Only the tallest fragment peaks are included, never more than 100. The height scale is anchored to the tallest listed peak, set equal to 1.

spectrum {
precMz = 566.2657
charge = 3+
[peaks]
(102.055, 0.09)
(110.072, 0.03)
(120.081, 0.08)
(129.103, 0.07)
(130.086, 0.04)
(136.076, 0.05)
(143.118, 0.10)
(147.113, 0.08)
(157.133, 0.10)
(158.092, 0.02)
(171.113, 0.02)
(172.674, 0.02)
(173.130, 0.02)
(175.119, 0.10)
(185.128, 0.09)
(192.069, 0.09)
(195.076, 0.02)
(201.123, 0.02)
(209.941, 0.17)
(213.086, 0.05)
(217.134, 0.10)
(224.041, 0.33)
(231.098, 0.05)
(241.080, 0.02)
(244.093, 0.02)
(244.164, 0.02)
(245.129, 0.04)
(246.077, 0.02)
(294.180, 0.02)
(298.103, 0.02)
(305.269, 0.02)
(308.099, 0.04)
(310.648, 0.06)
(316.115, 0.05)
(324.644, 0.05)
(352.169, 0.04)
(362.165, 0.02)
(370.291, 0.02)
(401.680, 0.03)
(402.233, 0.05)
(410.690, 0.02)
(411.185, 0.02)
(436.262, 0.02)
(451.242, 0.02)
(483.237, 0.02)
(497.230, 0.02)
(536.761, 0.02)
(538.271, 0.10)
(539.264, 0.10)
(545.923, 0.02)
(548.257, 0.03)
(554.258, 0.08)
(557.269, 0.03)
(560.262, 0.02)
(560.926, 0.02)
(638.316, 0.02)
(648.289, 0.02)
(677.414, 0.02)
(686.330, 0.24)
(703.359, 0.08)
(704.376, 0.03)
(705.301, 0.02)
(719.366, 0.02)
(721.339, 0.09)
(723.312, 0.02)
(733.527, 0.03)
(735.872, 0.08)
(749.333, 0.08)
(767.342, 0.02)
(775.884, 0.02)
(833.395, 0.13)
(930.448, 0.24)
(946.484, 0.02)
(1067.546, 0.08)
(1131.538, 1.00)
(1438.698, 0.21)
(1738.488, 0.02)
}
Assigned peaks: 686.330 y5; 930.448 y7; 1438.698 y12; 833.395 y6; 539.264 y4; 175.119 y1; 102.055 a1; 120.081 imm F; 749.333 b7-18; 324.644 b6-18^2; 231.098 a2; 136.076 imm Y; 316.115 b3; 110.072 imm H; 241.080 b2-18; 483.237 int(HTPF); 648.289 b6-18; 158.092 y1-17; 298.103 b3-18; 497.230 b9-18^2; 244.093 int(EGG); 560.262 prec-18^3; 767.342 b7
Candidate: EEGGRHTPFFSNYR - 0.99
Modified residues: none; Formula: C75H105N23O23; Calculated monoisotopic mass: 1695.7754 Da; Precursor mass error: -0.1 ppm; Share of listed intensity explained: 32%; Bonds covered: 7 of 13; From protein: Elongation factor Tu (tuf, P33166); Location: 317-330; Taxon: Bacillus subtilis; Observed mass: 1695.775 Da

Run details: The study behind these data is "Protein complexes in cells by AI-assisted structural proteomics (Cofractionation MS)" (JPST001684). The sample was taken from Bacillus subtilis subsp. subtilis str. 168. Enzyme: trypsin. Data acquired on Q Exactive.